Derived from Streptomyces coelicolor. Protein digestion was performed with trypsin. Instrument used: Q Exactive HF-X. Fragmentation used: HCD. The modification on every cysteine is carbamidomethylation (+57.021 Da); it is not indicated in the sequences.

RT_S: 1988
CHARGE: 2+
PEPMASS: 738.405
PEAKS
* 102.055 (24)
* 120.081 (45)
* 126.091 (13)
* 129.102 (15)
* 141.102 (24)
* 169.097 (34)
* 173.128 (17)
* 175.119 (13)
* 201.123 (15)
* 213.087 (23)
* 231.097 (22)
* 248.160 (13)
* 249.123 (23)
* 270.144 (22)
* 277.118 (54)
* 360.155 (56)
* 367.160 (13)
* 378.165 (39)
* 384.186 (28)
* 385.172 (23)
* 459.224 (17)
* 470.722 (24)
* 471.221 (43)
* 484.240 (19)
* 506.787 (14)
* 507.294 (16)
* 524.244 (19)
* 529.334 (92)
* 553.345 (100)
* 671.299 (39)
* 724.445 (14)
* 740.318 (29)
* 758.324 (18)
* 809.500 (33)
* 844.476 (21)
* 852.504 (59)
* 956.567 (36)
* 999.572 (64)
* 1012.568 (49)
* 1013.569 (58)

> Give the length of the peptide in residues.
It contains 13 residues.

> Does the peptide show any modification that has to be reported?
Yes, specifically carbamylation on K8.

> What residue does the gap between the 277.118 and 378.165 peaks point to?
Subtraction gives 101.047, which matches the residue mass of threonine (T) (101.048).

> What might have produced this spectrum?
FETVFGAK[Carbamyl]PPALR
ID confidence: high
Also possible: -

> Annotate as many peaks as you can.
553.345: y5
999.572: y9
852.504: y8
360.155: b3-18
277.118: b2
120.081: imm F
378.165: b3
102.055: imm E
249.123: a2
459.224: b4-18
724.445: y6
175.119: y1